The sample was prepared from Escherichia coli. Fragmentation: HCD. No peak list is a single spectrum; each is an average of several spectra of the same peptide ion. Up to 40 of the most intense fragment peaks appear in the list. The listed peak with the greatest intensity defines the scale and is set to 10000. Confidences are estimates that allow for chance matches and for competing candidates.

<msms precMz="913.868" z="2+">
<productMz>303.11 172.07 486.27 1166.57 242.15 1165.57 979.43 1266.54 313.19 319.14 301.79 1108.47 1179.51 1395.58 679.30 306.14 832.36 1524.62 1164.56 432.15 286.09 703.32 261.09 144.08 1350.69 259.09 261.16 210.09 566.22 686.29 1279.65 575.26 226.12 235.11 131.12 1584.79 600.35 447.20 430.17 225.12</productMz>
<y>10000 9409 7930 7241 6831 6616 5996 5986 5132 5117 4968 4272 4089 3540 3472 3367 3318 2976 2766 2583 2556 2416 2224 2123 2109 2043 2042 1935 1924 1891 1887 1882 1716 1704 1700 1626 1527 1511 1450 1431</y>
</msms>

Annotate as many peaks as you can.
319.14 y_2 +HY | 447.20 y_3 +Q | 575.26 y_4 +Q | 703.32 y_5 +Q | 832.36 y_6 +E | 979.43 y_7 +F | 1108.47 y_8 +E | 1179.51 y_9 +A | 1266.54 y_10 +S | 1395.58 y_11 +E | 1524.62 y_12 +E | 172.07 b_2 +NG | 303.11 b_3 +M | 432.15 b_4 +E | 430.17 y_3-NH3 | 686.29 y_5-NH3 | 286.09 b_3-NH3 | 144.08 a_2 | 259.09 internal EE | 261.09 internal ME

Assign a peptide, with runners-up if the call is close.
1. NGMEESAEFEQQQHY (99%)

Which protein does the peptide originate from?
Shikimate transporter (shiA, P76350), residues 217 to 231.